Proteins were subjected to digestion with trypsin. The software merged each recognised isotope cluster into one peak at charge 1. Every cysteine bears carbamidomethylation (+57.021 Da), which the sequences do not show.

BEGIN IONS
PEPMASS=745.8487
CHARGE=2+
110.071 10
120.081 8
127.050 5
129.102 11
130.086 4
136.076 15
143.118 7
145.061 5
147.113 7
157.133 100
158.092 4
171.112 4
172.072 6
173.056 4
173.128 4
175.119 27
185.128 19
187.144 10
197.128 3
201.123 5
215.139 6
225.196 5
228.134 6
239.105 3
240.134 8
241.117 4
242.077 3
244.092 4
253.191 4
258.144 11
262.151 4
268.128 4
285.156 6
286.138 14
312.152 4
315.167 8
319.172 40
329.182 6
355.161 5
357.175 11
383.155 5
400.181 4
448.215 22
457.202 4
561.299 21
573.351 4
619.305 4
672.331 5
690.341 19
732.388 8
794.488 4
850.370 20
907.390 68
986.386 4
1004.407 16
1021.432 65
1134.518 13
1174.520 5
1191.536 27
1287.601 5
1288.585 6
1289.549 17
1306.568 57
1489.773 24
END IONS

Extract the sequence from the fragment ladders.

The precursor has m/z 745.8487 and charge 2+, which gives a neutral mass of 1489.683 Da.

We read the y series from the C-terminus, starting from water plus a proton (19.018):
y1 175.119: +156.101 = R
y2 262.151: +87.032 = S
y3 319.172: +57.021 = G
y4 448.215: +129.043 = E
y5 561.299: +113.084 = L/I
y6 690.341: +129.042 = E
y7 850.370: +160.029 = C(+57.02)
y8 907.390: +57.020 = G
y9 1021.432: +114.042 = N
y10 1134.518: +113.086 = L/I
y11 1191.536: +57.018 = G
y12 1306.568: +115.032 = possibly D
MH+ exceeds the last y ion by 184.12, corresponding to tentatively A + L/I, order unknown

b series, read from the N-terminus, beginning at a proton (1.007):
b2 185.128: +184.121 = tentatively A + L/I, order unknown
b4 357.175: +172.047 = tentatively D + G, order unknown

So far the sequence reads <gap 184.121><gap 115.032>GLNGCELEGSR, with masses in place of the unread parts. Each L may be isoleucine.

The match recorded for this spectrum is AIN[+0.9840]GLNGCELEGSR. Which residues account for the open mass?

- AI: calculated 184.121, observed 184.121
- N[+0.9840]: calculated 115.027, observed 115.032
Its calculated mass is 1489.683 Da, and the precursor gives 1489.683.

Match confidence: 99%
Annotated peaks: y1 at 175.119 | y2 at 262.151 | y3 at 319.172 | y4 at 448.215 | y5 at 561.299 | y6 at 690.341 | y7 at 850.370 | y8 at 907.390 | y9 at 1021.432 | y10 at 1134.518 | y11 at 1191.536 | y12 at 1306.568 | b2 at 185.128 | b4 at 357.175 | y1-NH3 at 158.092 | y6-H2O at 672.331 | y9-NH3 at 1004.407 | y11-NH3 at 1174.520 | y12-NH3 at 1289.549 | a2 at 157.133 | a4 at 329.182 | internal-GS-H2O at 127.050 | internal-GL-CO at 143.118 | internal-GS at 145.061 | internal-GL at 171.112 | internal-NG at 172.072 | internal-N[+0.9840]G at 173.056 | internal-LN at 228.134 | internal-GLN at 285.156 | internal-IN[+0.9840]G at 286.138 | internal-N[+0.9840]GLN at 400.181